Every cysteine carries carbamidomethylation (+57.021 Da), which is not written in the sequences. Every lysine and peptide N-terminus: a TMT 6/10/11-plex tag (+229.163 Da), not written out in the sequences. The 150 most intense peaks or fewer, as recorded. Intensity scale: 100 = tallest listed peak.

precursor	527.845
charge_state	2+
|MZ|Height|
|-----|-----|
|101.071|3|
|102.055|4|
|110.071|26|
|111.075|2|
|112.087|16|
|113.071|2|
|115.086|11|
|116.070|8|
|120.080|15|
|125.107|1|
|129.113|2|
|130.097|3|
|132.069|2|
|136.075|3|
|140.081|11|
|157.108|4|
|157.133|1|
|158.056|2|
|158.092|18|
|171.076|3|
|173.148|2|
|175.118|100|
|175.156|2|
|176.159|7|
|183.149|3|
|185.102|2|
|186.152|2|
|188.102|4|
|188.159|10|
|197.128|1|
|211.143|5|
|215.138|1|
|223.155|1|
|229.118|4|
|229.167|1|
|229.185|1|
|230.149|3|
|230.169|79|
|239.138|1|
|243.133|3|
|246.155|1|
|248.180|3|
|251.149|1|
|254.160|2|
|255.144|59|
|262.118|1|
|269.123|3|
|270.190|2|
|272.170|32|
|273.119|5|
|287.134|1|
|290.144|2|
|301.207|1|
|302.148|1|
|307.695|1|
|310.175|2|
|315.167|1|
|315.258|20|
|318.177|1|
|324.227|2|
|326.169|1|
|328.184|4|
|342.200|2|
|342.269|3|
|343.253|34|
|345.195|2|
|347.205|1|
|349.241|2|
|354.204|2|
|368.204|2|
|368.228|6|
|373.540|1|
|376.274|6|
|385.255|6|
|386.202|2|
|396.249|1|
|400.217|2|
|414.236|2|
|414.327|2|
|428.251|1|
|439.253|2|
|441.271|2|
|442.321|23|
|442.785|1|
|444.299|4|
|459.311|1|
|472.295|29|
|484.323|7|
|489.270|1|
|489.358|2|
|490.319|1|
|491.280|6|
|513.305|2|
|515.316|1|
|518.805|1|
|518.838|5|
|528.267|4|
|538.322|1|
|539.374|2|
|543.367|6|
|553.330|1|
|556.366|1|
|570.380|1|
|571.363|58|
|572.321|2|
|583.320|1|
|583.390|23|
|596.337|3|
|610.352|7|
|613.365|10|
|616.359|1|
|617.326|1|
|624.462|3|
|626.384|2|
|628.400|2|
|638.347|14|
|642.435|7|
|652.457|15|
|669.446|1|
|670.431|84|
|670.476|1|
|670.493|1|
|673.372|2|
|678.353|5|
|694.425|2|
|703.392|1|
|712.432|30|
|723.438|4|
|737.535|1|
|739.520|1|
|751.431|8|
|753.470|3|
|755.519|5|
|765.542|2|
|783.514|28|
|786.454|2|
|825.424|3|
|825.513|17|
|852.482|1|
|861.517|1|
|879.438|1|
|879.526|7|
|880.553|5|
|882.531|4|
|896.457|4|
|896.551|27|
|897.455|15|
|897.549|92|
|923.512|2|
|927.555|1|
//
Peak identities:
- 175.12: y1 +R
- 272.17: y2 +P
- 385.26: y3 +I
- 484.32: y4 +V
- 583.39: y5 +V
- 712.43: y6 +E
- 343.25: b1 +L
- 472.30: b2 +E
- 571.36: b3 +V
- 670.43: b4 +V
- 783.51: b5 +I
- 157.11: y1-H2O
- 158.09: y1-NH3
- 254.16: y2-H2O
- 255.14: y2-NH3
- 368.23: y3-NH3
- 694.43: y6-H2O
- 315.26: a1
- 444.30: a2
- 543.37: a3
- 642.44: a4
- 755.52: a5
- 518.84: precursor-H2O(2+)
- 183.15: int(IP-CO)
- 211.14: int(IP)
- 229.12: int(EV)
- 310.18: int(EVV-H2O)
- 328.18: int(EVV)
- 441.27: int(EVVI)
- 102.06: Imm-E
- 112.09: Imm-R-NH3
- 129.11: Imm-R
- 230.17: intact tag
Candidates, best first: {"LEVVIPR": "very high"}
Modifications: only the fixed ones
Chemical formula: C46[13C]4H88N11[15N]O12
Calculated mass: 1053.6749 Da
Explained intensity: 57%
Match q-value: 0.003
Measured neutral mass: 1053.675 Da
Residues the ladder does not order: none

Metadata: The specimen is from Nematostella vectensis. Conditions of this sample: material: decellularized mesoglea (extracellular matrix). Digestion: trypsin. Recorded on Q Exactive.